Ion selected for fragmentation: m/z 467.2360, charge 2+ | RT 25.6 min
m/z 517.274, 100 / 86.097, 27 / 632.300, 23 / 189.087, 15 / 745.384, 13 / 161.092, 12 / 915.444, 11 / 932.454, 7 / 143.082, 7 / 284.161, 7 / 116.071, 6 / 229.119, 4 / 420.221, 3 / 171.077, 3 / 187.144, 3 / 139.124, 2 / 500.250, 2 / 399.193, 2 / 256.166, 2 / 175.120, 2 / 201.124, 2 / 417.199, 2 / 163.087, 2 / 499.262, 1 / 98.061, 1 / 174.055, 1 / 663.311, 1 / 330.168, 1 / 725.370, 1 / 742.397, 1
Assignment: STIDPSGTR (99%)
Elemental formula: C37H64N12O16; Mass error: +1.2 ppm; Intensity explained: 82%; Bond coverage: 5 of 8; Precursor neutral mass: 932.457 Da; Residues whose order the peaks leave open: S1-T2, S6-T8
Peak labels:
86.10 → imm(L/I)
161.09 → a2+
171.08 → b2-H2O+
175.12 → y1+
189.09 → b2+
201.12 → internal ID-CO
229.12 → internal ID
284.16 → b3-H2O+
330.17 → internal TID
399.19 → b4-H2O+
417.20 → b4+
420.22 → y4+
499.26 → y5-H2O+
500.25 → y5-NH3+
517.27 → y5+
632.30 → y6+
745.38 → y7+

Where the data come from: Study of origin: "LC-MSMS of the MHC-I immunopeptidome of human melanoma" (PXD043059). The biological material was derived from Homo sapiens. Tissue or cell lysis in CHAPS buffer, MHC I immunoprecipitation with W6/32 antibody beads, acid elution, C18 stage-tip peptide isolation; nanoLC-MS/MS on Orbitrap (Q Exactive HF / HF-X), positive mode, data-dependent acquisition. Conditions of this sample: extract: MHC class I immunoprecipitated peptides. The samples were not digested with a protease.